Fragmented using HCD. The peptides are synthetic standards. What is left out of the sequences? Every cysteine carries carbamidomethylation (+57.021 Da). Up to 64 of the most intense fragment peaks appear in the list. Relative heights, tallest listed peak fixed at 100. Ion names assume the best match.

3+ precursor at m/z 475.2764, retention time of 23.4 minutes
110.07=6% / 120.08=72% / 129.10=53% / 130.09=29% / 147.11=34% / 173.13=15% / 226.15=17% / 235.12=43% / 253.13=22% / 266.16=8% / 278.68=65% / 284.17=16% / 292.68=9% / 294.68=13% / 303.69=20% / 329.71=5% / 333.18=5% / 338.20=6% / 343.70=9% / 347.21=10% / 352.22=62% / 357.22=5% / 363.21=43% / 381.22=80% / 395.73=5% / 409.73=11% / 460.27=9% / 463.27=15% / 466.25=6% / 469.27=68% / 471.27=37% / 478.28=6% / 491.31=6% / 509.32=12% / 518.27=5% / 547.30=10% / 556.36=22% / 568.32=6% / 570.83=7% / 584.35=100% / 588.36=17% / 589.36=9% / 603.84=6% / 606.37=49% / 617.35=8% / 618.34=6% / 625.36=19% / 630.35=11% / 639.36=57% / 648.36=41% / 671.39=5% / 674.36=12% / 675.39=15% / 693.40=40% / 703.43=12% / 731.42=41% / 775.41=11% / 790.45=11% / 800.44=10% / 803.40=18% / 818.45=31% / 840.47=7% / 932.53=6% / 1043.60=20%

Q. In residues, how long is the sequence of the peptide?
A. Peptide length = 12 residues.

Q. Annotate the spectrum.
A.
110.07: imm. H
120.08: imm. F
129.10: y1-H2O
130.09: y1-NH3
147.11: y1
173.13: a2
226.15: internal PK
235.12: internal PH
266.16: y2-H2O
284.17: y2
292.68: b5++
303.69: y5++
338.20: y6-H2O++
347.21: y6++
357.22: b3
363.21: y3-H2O
381.22: y3
409.73: b7++
460.27: internal PKPH
469.27: prec-H2O+++
471.27: b4
491.31: y4-H2O
509.32: y4
556.36: a5
570.83: b10++
584.35: b5
603.84: y10-NH3++
606.37: y5
630.35: b11-H2O++
639.36: b11++
675.39: y6-H2O
693.40: y6
703.43: a6
731.42: b6
790.45: a7
800.44: b7-H2O
818.45: b7
840.47: y7
1043.60: b9

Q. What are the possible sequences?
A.
1. SLRNLFSPKPHK, 0.99

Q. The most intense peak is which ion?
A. m/z 584.35 is labelled b5, which refers to the first 5 residues (SLRNL), charge 1+.

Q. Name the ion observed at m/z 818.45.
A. m/z 818.45 is b7: the first 7 residues (SLRNLFS), charge 1+.

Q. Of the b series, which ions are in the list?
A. b3, b4, b5, b6, b7, b9, b10 and b11.